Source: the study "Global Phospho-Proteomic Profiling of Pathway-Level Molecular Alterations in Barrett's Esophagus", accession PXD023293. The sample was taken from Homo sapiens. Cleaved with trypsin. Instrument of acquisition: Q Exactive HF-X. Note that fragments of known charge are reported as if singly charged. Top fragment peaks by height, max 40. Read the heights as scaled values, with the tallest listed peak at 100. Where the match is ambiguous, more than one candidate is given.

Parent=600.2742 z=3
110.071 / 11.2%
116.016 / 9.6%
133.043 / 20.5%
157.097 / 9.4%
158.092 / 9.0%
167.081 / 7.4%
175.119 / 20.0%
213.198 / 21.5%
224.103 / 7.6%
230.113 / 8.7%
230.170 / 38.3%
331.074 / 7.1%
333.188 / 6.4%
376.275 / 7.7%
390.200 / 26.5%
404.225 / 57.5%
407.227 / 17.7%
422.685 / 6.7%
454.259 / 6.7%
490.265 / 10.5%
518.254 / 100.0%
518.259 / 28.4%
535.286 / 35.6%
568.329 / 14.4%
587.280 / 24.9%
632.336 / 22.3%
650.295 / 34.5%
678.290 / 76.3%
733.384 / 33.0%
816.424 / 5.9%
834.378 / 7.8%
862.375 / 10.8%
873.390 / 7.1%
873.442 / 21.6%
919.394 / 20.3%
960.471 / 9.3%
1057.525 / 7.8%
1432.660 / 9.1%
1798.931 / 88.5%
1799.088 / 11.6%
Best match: (tmt)-C(cam)QC(cam)PSGM(ox)TLDATGR
Assignment confidence: 99%
Monoisotopic mass: 1797.8011 Da | Bond coverage: 10 of 13 | Organism: Homo sapiens
Ions assigned: 133.043 is imm(C(cam)); 158.092 is y1-NH3; 175.119 is y1; 230.113 is internal ATG; 230.170 is intact tag; 333.188 is y3; 390.200 is b1; 404.225 is y4; 490.265 is a2; 518.259 is b2; 632.336 is y6; 650.295 is a3; 678.290 is b3; 733.384 is y7; 816.424 is y8-CH4SO; 834.378 is a5; 862.375 is b5; 873.442 is y9-CH4SO; 919.394 is b6; 960.471 is y10-CH4SO; 1057.525 is y11-CH4SO